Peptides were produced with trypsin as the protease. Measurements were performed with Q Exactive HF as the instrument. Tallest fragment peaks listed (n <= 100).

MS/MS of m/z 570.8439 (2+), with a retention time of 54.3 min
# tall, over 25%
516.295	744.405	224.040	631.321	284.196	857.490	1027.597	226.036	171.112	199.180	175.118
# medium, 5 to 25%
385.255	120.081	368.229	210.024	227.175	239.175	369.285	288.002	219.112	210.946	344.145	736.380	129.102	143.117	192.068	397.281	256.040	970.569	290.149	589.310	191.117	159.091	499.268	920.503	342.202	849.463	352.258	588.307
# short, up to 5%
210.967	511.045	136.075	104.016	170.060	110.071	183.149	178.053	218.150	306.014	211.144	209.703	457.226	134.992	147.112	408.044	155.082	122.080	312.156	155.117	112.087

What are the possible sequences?
IGLLLDMPLR 0.99

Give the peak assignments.
Imm-R-NH3 (112.087), a2 (143.117), b2 (171.112), y1 (175.118), int PL-CO (183.149), int LL-CO (199.180), int PL (211.144), int LL (227.175), b3 (284.196), int LLD (342.202), y3-NH3 (368.229), a4 (369.285), y3 (385.255), b4 (397.281), y4-NH3 (499.268), y4 (516.295), y5 (631.321), y6 (744.405), y7 (857.490), y8 (970.569), y9 (1027.597)

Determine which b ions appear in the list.
b2, b3 and b4.